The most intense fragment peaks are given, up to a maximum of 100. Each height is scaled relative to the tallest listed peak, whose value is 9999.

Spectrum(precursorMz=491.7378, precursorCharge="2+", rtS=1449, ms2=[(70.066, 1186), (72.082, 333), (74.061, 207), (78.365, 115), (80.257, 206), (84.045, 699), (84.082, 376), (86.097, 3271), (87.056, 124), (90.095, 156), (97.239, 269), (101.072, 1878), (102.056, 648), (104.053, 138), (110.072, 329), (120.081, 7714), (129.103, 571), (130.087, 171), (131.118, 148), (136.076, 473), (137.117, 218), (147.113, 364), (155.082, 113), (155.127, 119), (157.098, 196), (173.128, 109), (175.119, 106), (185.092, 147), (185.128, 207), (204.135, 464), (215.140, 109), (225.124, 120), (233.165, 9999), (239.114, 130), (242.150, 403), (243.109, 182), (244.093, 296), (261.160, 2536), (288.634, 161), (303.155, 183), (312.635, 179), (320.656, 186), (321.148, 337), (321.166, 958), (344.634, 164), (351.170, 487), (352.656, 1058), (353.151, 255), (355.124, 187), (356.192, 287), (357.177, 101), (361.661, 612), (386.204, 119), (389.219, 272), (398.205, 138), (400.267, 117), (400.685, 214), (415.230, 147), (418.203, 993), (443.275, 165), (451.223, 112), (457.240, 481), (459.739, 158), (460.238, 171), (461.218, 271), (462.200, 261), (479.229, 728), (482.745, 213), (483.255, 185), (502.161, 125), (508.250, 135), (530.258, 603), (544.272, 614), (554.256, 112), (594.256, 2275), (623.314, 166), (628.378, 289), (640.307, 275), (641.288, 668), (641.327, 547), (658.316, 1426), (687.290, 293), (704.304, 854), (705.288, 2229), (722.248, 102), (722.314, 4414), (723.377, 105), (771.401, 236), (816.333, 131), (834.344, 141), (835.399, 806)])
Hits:
#1 FLQDQM(ox)GK 0.99
PTMs: oxidation on M6
Chemical formula: C42H67N11O14S
Intensity explained: 77%
Protein match: Nuclear pore complex protein Nup50 (Nup50, Q7K0D8)
Protein's organism: Drosophila melanogaster
Order taken from the database: none
Fragment annotation: [(84.045, "imm(Q-NH3)"), (84.082, "imm(K-NH3)"), (86.097, "imm(L/I)"), (101.072, "imm(Q)"), (104.053, "imm(M)"), (120.081, "imm(F)"), (129.103, "y1-H2O"), (130.087, "y1-NH3"), (147.113, "y1"), (204.135, "y2"), (233.165, "a2"), (242.150, "internal-LQ"), (244.093, "internal-QD"), (261.160, "b2"), (351.170, "y3"), (352.656, "y6-H2O^2+"), (353.151, "y6-NH3^2+"), (357.177, "internal-LQD"), (361.661, "y6^2+"), (386.204, "y7-CH4SO^2+"), (389.219, "b3"), (415.230, "y4-CH4SO"), (418.203, "y7^2+"), (459.739, "precursor-CH4SO^2+"), (460.238, "precursor-CH4SO^2+ isotope"), (461.218, "y4-H2O"), (462.200, "y4-NH3"), (479.229, "y4"), (530.258, "y5-CH4SO"), (594.256, "y5"), (658.316, "y6-CH4SO"), (704.304, "y6-H2O"), (705.288, "y6-NH3"), (722.314, "y6"), (771.401, "y7-CH4SO"), (835.399, "y7")]

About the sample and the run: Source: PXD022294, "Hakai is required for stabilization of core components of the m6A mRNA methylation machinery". Species of origin: Drosophila melanogaster. Sample details: strain: S2R+; material: cells; silac mix: Hakai knockdown (heavy) vs lacZ control knockdown (light), forward. Digestion enzyme: trypsin. Instrument: Q Exactive Plus (fragmentation by HCD).